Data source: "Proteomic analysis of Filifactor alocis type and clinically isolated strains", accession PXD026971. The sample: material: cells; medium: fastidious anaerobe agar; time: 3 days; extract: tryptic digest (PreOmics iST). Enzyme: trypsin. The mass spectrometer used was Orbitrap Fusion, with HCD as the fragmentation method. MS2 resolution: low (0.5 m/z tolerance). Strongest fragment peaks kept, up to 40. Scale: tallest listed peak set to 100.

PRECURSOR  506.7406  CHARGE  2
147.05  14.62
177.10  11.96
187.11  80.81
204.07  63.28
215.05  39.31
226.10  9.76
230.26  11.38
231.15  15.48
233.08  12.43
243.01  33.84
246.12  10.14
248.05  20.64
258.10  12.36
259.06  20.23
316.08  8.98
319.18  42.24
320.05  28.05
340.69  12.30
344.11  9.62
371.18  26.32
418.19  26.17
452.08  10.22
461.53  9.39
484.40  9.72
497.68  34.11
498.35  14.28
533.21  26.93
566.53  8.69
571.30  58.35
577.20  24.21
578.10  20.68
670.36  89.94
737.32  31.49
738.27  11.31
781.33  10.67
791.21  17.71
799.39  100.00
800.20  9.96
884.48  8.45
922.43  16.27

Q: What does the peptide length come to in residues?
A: A total of 9 residues.

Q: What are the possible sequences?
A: QFGFDVDGK (prob. 99%)

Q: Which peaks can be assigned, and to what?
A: y1 147.05, y2-NH3 187.11, y2 204.07, a2 248.05, b2-H2O 258.10, b2-NH3 259.06, b3-NH3 316.08, y3 319.18, y6++ 340.69, y4 418.19, p-H2O++ 497.68, y5 533.21, b5-H2O 577.20, y7 737.32, y7 iso1 738.27, a7 781.33, b7-H2O 791.21, y8 884.48